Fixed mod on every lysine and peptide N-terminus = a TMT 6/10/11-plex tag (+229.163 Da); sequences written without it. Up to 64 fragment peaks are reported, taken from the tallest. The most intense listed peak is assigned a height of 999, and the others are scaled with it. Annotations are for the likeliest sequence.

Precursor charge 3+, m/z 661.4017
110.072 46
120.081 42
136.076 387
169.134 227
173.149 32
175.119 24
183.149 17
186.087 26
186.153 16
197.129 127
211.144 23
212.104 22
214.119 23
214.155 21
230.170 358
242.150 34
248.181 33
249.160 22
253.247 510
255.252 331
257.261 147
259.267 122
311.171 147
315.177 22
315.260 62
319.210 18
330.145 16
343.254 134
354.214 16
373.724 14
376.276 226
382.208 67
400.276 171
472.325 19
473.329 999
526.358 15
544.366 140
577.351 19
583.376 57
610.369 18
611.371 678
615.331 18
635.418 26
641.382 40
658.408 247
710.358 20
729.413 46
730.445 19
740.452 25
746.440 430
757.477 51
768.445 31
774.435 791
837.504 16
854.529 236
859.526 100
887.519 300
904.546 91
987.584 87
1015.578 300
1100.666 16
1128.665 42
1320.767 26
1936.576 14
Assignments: Y immonium = 136.076, int PV-CO = 169.134, int LP-CO = 183.149, int NA = 186.087, int PV = 197.129, int LP = 211.144, int PN = 212.104, int VN = 214.119, int LQ-CO = 214.155, whole tag = 230.170, int LQ = 242.150, int PVN = 311.171, a1 = 315.260, b1 = 343.254, y1 = 376.276, int PVNA = 382.208, b2 = 400.276, y2 = 473.329, y3-H2O = 526.358, y3 = 544.366, a4 = 583.376, b4 = 611.371, y4-NH3 = 641.382, y4 = 658.408, y5-NH3 = 740.452, a5 = 746.440, y5 = 757.477, b5 = 774.435, y6-NH3 = 837.504, y6 = 854.529, a6 = 859.526, b6 = 887.519, a7 = 987.584, b7 = 1015.578, a8 = 1100.666, b8 = 1128.665
Candidate: LGPNYLQLPVNAPK [99%]
Calculated monoisotopic mass: 1981.1766 Da
Precursor error: +3.3 ppm
Backbone bonds with an ion: 12 of 13

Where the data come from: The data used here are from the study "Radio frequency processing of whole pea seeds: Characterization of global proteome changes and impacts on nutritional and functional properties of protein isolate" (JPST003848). Sample species: Lathyrus oleraceus subsp. oleraceus. The sample: material: seed protein isolate. The sample was digested using trypsin. Spectra from Q Exactive.